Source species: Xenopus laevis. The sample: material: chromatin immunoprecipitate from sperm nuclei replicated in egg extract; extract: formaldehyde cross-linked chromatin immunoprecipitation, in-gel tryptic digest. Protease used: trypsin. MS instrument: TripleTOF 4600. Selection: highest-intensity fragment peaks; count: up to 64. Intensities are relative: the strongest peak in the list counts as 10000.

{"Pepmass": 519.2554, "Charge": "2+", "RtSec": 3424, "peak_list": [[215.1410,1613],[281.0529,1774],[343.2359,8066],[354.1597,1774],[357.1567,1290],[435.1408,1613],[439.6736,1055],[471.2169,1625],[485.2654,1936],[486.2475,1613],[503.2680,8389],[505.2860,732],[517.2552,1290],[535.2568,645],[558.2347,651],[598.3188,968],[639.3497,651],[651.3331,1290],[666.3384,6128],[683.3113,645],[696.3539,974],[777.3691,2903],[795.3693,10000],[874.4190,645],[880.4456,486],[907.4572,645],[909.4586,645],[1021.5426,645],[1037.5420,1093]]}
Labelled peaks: {"215.1410": "a2+", "343.2359": "y3+", "354.1597": "b3-H2O+", "357.1567": "internal C[Carbamidomethyl]PV", "486.2475": "y4-NH3+", "503.2680": "y4+", "666.3384": "y5+", "777.3691": "y6-H2O+", "795.3693": "y6+"}
Sequence: ELEYC[Carbamidomethyl]PVK [near certain]
Modifications: carbamidomethylation on C5
Monoisotopic mass: 1036.4899 Da
Mass error: +6.1 ppm
Intensity explained: 68%
Backbone bonds with an ion: 4 of 7
Order not fixed by the main ion series: E1-L2, P6-K8